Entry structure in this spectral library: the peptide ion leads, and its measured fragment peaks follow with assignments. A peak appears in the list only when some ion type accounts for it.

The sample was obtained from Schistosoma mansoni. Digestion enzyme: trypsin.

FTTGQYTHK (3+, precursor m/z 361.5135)
84.0448	196	imm Q-17
84.0809	255	imm K-17
110.0714	426	imm H
120.0806	999	imm F
129.1022	191	y1-18
130.0863	200	y1-17
136.0754	187	imm Y
147.1122	138	y1
221.1279	52	a2
249.1228	26	b2
266.1604	70	y2-18
284.1714	101	y2
385.2187	44	y3
548.2845	43	y4
659.3192	57	y5-17
716.3364	26	y6-17
733.3607	80	y6
Match confidence: 99%

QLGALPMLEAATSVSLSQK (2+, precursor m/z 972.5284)
147.1127	143	y1
171.1126	72	int(LG)
173.1282	68	int(SL-28)
183.1492	86	int(LP-28)
201.1052	63	int(PM-28)
201.1232	80	int(SL)
211.1430	80	int(LP)
214.1545	173	a2
215.1383	64	int(LE-28)
224.1390	62	b2-18
229.0995	131	int(PM)
242.1490	384	b2
243.1327	62	int(LE)
258.1440	70	y2-17
281.1605	62	b3-18
282.1446	185	b3-17
299.1703	195	b3
352.1977	278	b4-18
353.1795	279	b4-17
355.2342	63	int(LGAL)
362.2025	148	y3
370.2077	326	b4
465.2798	73	b5-18
466.2661	80	b5-17
471.2276	138	int(PMLE)
483.2916	59	b5
542.2624	145	int(PMLEA)
562.3193	288	y5
613.3014	125	int(PMLEAA)
661.3821	104	y6
748.4196	155	y7
849.4728	133	y8
920.5046	158	y9
1120.5839	121	y11
1233.6681	119	y12
1444.7258	76	y14-17
1461.7607	999	y14
Match confidence: 99%